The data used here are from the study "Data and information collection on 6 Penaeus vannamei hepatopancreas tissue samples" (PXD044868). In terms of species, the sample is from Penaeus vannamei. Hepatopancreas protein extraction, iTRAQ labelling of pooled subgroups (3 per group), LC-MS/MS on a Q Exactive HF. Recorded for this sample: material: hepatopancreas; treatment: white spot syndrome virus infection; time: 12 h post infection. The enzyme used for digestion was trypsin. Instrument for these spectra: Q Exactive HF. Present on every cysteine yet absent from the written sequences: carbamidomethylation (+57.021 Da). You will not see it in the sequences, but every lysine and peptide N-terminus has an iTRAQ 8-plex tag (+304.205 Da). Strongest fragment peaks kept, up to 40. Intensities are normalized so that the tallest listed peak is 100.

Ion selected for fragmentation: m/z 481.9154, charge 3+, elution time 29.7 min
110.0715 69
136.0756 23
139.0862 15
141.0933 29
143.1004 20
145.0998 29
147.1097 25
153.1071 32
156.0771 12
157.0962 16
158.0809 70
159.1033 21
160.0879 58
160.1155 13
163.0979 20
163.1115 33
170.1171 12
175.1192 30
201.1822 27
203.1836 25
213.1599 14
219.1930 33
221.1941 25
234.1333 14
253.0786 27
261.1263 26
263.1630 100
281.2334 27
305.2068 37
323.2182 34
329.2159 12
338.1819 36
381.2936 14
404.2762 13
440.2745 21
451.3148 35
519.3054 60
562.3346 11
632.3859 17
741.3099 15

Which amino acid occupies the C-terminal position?
The residue is arginine (R).

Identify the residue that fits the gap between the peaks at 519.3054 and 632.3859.
The distance between the peaks is 113.0805, which fits the residue mass of leucine or isoleucine (L/I), 113.0841.

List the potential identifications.
VDIAGSGSDYR 0.99

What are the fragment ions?
175.1192 y1, 338.1819 y2, 741.3099 y7, 404.2762 b1, 519.3054 b2, 632.3859 b3, 136.0756 imm. Y

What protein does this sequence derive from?
Aminopeptidase NAALADL1 (C7M84_003070, A0A423TP75), residues 492 to 502.

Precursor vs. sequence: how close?
Calculated m/z 481.9176 implies an error of -4.5 ppm.

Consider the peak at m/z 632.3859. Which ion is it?
The ion b3 accounts for m/z 632.3859: the first 3 residues (VDI), charge 1+.

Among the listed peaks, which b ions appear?
b1, b2 and b3.